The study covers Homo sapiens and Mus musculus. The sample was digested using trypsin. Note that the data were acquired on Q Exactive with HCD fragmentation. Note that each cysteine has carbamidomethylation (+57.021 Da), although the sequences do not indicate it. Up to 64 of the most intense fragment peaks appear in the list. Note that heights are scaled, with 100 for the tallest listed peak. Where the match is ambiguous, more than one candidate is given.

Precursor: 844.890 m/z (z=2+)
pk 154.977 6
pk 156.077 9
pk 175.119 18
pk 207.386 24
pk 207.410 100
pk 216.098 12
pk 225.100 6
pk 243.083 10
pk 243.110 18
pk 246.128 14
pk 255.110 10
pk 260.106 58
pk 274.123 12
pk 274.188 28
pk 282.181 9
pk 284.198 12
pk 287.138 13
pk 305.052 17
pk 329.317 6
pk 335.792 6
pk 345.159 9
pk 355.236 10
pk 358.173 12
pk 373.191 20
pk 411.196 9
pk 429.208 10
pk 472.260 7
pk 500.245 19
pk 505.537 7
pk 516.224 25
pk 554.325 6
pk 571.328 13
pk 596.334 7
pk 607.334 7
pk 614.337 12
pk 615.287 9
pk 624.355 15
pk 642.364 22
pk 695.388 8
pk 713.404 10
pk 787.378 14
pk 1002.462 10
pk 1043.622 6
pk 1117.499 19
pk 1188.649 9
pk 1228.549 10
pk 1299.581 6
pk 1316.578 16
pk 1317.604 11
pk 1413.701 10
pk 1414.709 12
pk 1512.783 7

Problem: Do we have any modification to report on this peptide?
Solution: No, there is none to report.

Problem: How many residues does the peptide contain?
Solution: 15 amino acid residues.

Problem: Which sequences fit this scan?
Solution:
1) VCIAQDSQTAVCISH, firm, 99%

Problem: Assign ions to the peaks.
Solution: {"b2": 260.106, "y4": 516.224, "b3": 373.191, "y10": 1117.499, "y2": 243.110, "y12": 1316.578, "y7": 787.378, "y9": 1002.462, "internal CIA": 345.159, "y1": 156.077, "y5": 615.287, "y2-H2O": 225.100}

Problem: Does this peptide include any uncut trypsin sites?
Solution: No, none.

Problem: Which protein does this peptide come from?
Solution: Testican-3 (SPOCK3, Q9BQ16, Homo sapiens), residues 100 to 114.